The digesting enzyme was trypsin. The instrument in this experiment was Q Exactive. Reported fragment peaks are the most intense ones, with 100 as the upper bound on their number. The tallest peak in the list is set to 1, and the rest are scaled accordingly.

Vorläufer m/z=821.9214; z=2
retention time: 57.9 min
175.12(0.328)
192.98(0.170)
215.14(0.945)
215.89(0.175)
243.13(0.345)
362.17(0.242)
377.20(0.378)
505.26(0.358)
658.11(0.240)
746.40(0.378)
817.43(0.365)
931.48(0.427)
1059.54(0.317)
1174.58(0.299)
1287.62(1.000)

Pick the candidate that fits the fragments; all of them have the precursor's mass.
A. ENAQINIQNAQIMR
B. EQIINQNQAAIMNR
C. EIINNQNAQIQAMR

Candidate C: EIINNQNAQIQAMR. Matched ions (b and y): 1 for A, 1 for B and 9 for C.

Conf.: 99%
Fragment annotation: 175.12 is y1, 215.14 is a2, 243.13 is b2, 377.20 is y3, 505.26 is y4, 746.40 is y6, 817.43 is y7, 931.48 is y8, 1059.54 is y9, 1287.62 is y11